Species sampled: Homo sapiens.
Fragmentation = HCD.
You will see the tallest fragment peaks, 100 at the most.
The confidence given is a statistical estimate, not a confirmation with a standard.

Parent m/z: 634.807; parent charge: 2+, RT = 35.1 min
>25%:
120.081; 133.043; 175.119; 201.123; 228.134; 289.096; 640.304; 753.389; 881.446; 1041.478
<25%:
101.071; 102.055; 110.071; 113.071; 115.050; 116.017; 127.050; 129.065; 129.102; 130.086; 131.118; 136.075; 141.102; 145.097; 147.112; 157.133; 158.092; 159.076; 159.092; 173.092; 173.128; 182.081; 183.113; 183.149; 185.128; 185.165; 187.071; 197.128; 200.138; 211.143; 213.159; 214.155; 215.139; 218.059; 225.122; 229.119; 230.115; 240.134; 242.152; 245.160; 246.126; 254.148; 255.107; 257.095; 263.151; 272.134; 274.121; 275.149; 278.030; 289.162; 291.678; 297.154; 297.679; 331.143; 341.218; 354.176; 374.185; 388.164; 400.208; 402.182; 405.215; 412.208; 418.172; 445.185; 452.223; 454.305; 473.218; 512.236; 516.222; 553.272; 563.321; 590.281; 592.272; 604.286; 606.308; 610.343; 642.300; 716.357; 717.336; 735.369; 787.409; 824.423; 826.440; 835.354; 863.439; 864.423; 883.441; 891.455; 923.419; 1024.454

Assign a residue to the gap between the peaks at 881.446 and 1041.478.
The spacing of 160.032 matches cysteine (C) with carbamidomethylation, whose residue mass is 160.031.

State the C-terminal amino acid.
Arginine, i.e. R.

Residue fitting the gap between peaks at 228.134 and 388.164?
It works out to 160.030, which fits cysteine (C) with carbamidomethylation (residue mass 160.031).

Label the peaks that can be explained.
175.119 y1
289.162 y2
452.223 y3
553.272 y4
640.304 y5
753.389 y6
824.423 y7
881.446 y8
1041.478 y9
115.050 b1
228.134 b2
388.164 b3
445.185 b4
516.222 b5
158.092 y1-NH3
272.134 y2-NH3
863.439 y8-H2O
864.423 y8-NH3
1024.454 y9-NH3
512.236 y9-H2O++
200.138 a2
101.071 int GA-CO
129.065 int GA
157.133 int AI-CO
173.128 int IS-CO
183.113 int IS-H2O
185.128 int AI
201.123 int IS
218.059 int C(cam)G
246.126 int IC(cam)-CO
274.121 int IC(cam)
289.096 int C(cam)GA
331.143 int IC(cam)G
402.182 int IC(cam)GA
133.043 Imm-C(cam)
136.075 Imm-Y

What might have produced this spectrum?
(carb)-AIC(cam)GAISTYNR, probability 0.99

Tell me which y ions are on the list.
y1, y2, y3, y4, y5, y6, y7, y8 and y9.

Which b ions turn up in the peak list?
b1, b2, b3, b4 and b5.